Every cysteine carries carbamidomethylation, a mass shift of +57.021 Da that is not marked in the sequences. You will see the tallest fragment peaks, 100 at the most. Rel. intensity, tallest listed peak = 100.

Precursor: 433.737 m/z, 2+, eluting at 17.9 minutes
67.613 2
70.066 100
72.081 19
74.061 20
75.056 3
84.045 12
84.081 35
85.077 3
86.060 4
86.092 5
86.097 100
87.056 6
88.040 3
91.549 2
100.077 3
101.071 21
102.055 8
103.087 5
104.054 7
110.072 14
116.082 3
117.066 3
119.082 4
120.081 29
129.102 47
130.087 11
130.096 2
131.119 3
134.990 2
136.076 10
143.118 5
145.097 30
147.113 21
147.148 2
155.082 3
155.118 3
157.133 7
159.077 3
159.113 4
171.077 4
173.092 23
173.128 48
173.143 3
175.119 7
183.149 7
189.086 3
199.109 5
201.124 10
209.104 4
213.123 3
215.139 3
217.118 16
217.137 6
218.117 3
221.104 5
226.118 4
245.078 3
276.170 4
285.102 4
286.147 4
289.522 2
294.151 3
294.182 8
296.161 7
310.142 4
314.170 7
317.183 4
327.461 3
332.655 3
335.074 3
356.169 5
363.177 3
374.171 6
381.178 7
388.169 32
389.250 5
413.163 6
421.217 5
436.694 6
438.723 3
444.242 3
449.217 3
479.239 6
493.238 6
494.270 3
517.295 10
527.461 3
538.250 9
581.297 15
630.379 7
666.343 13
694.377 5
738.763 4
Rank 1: SLKDEFK
Confidence: secure
Next best: none found
Modifications: none; Theoretical neutral mass: 865.4545 Da; Cleavages seen: 5 of 6; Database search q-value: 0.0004; Protein match: DNA-directed RNA polymerase subunit beta' (rpoC, B0MHE6); Observed mass: 865.459 Da
Assigned peaks: 84.045 E-H2O immonium | 84.081 K-NH3 immonium | 86.097 L/I immonium | 88.040 D immonium | 102.055 E immonium | 120.081 F immonium | 129.102 y1-H2O | 130.087 y1-NH3 | 147.113 y1 | 173.128 a2 | 201.124 b2 | 276.170 y2-H2O | 294.182 y2 | 444.242 b4 | 538.250 y4 | 666.343 y5

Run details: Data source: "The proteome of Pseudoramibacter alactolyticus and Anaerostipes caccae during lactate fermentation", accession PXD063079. Species in the dataset: Anaerostipes caccae and Pseudoramibacter alactolyticus. Sample conditions: material: cells; time: mid-exponential phase. Proteins were subjected to digestion with trypsin. Spectra were acquired by HCD fragmentation; the instrument was Q Exactive.